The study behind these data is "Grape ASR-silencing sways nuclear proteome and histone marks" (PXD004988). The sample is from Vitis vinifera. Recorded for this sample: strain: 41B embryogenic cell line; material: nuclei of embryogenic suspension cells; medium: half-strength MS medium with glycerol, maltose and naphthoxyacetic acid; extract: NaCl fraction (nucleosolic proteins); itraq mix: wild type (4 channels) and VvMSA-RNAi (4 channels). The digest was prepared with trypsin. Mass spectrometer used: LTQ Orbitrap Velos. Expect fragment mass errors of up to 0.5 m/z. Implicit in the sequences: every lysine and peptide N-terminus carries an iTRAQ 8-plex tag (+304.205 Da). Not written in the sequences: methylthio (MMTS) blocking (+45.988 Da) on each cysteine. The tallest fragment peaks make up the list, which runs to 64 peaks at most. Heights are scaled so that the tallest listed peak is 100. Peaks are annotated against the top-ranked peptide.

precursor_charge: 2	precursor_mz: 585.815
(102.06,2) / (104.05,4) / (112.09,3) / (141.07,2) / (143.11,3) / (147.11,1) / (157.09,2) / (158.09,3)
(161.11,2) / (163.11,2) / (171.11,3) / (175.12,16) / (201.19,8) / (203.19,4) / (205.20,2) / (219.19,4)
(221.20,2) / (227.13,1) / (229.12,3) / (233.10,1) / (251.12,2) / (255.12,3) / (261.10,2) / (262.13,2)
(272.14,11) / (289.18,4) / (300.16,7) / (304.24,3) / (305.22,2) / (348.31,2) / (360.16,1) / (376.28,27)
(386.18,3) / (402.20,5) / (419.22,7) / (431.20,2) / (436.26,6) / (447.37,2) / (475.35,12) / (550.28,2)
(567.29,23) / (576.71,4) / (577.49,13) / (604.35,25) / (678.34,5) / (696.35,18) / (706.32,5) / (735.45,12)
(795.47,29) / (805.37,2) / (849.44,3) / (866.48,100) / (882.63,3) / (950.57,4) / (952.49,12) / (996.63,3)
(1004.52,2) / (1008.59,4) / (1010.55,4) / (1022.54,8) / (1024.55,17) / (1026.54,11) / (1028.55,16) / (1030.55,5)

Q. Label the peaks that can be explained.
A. 175.12 (y1); 289.18 (y2); 436.26 (y3); 567.29 (y4); 696.35 (y5); 795.47 (y6); 376.28 (b1); 475.35 (b2); 604.35 (b3); 735.45 (b4); 882.63 (b5); 996.63 (b6); 157.09 (y1-H2O); 158.09 (y1-NH3); 272.14 (y2-NH3); 419.22 (y3-NH3); 550.28 (y4-NH3); 678.34 (y5-H2O); 348.31 (a1); 447.37 (a2); 104.05 (immonium M)

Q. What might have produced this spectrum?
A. AVEMFNR
How sure: 99%
Close rivals: none

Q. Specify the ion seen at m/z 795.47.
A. The m/z 795.47 peak is y6, meaning the last 6 residues (VEMFNR), charge 1+.

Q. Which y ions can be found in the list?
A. y1, y2, y3, y4, y5 and y6.

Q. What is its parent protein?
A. RRM domain-containing protein (VitviT2T_022359, A0ABY9D9L4), residues 190 to 196; the same sequence is also encoded elsewhere (other genes: 2).